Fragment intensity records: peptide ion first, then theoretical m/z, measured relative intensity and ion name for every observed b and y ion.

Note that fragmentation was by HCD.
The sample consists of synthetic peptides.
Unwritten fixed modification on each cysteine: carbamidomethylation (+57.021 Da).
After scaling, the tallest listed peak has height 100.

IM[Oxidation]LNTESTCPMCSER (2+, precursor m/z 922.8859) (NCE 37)
- 175.119 (29) "y1"
- 261.127 (100) "b2"
- 304.162 (4) "y2"
- 374.211 (13) "b3"
- 391.194 (16) "y3"
- 551.224 (18) "y4"
- 682.265 (4) "y5"
- 779.317 (85) "y6"
- 939.348 (31) "y7"
- 1040.396 (33) "y8"
- 1127.428 (63) "y9"
- 1256.470 (29) "y10"
- 1357.518 (25) "y11"
- 1471.561 (16) "y12"
- 1584.645 (11) "y13"

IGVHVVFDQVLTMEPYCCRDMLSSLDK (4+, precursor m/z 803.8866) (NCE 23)
- 147.113 (7) "y1"
- 262.140 (3) "y2"
- 407.240 (3) "b4"
- 434.240 (5) "b8 2+"
- 462.256 (3) "y4"
- 498.269 (47) "b9 2+"
- 506.309 (4) "b5"
- 547.803 (33) "b10 2+"
- 548.911 (6) "y13 3+"
- 549.288 (3) "y5"
- 604.345 (9) "b11 2+"
- 605.377 (9) "b6"
- 654.869 (18) "b12 2+"
- 662.372 (3) "y6"
- 706.982 (6) "y17 3+"
- 793.412 (7) "y7"
- 822.863 (98) "y13 2+"
- 867.472 (10) "b8"
- 887.384 (43) "y14 2+"
- 952.904 (48) "y15 2+"
- 995.531 (52) "b9"
- 1003.428 (100) "y16 2+"
- 1059.970 (52) "y17 2+"
- 1094.599 (32) "b10"
- 1109.504 (7) "y18 2+"
- 1207.683 (8) "b11"

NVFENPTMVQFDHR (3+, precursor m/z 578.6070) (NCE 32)
- 175.119 (20) "y1"
- 214.119 (43) "b2"
- 287.640 (2) "y4 2+"
- 312.178 (100) "y2"
- 351.670 (2) "y5 2+"
- 361.187 (8) "b3"
- 401.204 (5) "y6 2+"
- 427.205 (10) "y3"
- 466.724 (5) "y7 2+"
- 490.230 (4) "b4"
- 517.248 (9) "y8 2+"
- 565.774 (79) "y9 2+"
- 574.273 (27) "y4"
- 604.273 (3) "b5"
- 622.796 (29) "y10 2+"
- 687.317 (9) "y11 2+"
- 702.332 (56) "y5"
- 760.851 (20) "y12 2+"
- 801.400 (53) "y6"
- 932.441 (37) "y7"
- 1033.488 (18) "y8"
- 1130.541 (52) "y9"
- 1244.584 (10) "y10"
- 1373.627 (1) "y11"